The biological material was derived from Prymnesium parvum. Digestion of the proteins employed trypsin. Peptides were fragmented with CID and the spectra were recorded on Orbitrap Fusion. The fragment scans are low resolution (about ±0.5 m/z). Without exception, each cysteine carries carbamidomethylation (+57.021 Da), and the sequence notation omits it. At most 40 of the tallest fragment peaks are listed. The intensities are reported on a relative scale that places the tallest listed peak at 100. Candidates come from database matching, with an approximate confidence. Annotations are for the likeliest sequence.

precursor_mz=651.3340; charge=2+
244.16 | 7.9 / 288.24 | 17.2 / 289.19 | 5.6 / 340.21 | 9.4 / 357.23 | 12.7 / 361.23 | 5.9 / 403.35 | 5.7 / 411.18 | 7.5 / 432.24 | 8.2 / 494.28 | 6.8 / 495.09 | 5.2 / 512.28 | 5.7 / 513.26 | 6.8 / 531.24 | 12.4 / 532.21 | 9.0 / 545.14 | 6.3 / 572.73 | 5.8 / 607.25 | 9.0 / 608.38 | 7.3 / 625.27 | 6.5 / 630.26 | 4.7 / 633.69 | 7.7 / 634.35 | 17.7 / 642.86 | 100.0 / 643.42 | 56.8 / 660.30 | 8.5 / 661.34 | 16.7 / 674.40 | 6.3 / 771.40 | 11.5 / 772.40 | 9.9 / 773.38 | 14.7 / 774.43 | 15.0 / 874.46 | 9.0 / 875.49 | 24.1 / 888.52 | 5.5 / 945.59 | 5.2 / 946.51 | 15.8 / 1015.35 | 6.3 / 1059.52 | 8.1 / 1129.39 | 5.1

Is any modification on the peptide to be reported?
No, nothing to report.

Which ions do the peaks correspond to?
244.16,b2
288.24,y2
340.21,b3-NH3
357.23,b3
403.35,y3
411.18,b4-NH3
512.28,b5-NH3
513.26,y4-H2O
531.24,y4
625.27,b6-NH3
660.30,y5
771.40,b7
773.38,y6
874.46,y7
945.59,y8

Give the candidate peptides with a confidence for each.
1) QDIATLEQDIR (confidence 0.99)

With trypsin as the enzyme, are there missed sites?
None were missed.

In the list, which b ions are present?
b2, b3 and b7.

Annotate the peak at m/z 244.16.
mz=244.16; ion=b2; description=the first 2 residues (QD), charge 1+